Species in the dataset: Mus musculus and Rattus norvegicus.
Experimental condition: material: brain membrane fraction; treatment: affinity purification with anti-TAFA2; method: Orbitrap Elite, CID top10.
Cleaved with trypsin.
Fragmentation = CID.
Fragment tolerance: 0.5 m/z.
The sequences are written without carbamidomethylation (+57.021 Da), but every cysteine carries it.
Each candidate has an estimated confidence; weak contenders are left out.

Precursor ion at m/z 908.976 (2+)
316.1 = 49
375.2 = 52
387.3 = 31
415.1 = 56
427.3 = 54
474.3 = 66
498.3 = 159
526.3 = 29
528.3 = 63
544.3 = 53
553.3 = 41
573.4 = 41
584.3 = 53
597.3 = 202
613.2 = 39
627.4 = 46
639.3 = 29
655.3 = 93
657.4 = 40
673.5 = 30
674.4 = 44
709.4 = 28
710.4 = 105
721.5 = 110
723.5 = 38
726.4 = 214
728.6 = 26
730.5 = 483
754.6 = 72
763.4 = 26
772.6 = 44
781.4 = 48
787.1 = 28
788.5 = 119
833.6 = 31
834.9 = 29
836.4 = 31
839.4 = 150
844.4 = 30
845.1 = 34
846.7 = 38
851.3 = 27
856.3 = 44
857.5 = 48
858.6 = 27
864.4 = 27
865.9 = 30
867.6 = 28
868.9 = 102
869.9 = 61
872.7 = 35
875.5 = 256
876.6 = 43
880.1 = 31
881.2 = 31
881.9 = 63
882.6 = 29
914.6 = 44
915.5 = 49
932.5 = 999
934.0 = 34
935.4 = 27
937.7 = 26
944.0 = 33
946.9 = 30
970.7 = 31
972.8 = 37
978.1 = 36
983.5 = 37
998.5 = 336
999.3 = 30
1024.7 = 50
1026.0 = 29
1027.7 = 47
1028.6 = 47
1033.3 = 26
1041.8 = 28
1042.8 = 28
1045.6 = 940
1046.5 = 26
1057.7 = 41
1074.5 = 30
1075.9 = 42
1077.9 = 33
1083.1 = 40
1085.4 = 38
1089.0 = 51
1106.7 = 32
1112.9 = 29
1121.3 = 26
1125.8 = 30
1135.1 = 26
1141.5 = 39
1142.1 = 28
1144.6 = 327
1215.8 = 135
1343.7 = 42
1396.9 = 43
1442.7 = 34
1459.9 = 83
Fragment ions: y3 = 375.2; a4 = 427.3; y4 = 474.3; y5 = 573.4; b5-H2O = 584.3; b6-H2O = 655.3; y6 = 674.4; y14-H2O++ = 721.5; y14++ = 730.5; y7 = 788.5; y8 = 875.5; y8 isotope = 876.6; y9-NH3 = 915.5; y9 = 932.5; y10-NH3 = 1028.6; y10 = 1045.6; y10 isotope = 1046.5; y11 = 1144.6; y12 = 1215.8; b13 = 1343.7; y14 = 1459.9
Best candidate: ES[+27.9949]IPFAVIGSNTVVEAR [60%]; alternatively [+27.9949]-ESIPFAVIGSNTVVEAR [25%]; alternatively none of these [15%]
The peaks do not settle the modification site.
Observed mass: 1815.937 Da